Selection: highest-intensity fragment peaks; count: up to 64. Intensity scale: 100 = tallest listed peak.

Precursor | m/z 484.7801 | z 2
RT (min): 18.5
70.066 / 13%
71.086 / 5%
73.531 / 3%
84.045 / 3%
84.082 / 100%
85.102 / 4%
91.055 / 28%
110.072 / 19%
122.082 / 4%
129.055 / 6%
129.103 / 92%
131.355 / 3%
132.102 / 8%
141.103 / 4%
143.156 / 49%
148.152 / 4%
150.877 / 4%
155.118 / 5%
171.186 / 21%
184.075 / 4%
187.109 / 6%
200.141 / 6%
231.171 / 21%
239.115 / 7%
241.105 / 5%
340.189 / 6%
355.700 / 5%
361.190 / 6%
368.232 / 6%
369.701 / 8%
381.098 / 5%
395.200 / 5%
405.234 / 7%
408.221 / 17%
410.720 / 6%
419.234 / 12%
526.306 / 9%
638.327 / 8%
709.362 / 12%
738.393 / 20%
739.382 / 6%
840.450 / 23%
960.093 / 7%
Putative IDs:
* KAKDGTHVL: 0.99
Molecular formula: C42H73N13O13
Share of listed intensity explained: 41%
Cleavages seen: 6 of 8
Residues whose order the peaks leave open: K3-D4, G5-T6
Marked peaks:
y1 +L: 132.102
y2 +V: 231.171
y3 +H: 368.232
y5 +GT: 526.306
y8 +AKD: 840.450
b2 +KA: 200.141
b7: 738.393
b7²⁺: 369.701
b8²⁺ +V: 419.234
b7-NH3²⁺: 361.190
b8-NH3²⁺: 410.720
Imm-K-NH3: 84.082
Imm-H: 110.072

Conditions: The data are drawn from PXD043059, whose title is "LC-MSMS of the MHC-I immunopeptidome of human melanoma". Sampled organism(s): Homo sapiens. Experimental condition: extract: MHC class I immunoprecipitated peptides. These are peptides measured without any protease digest. The instrument used was orbitrap.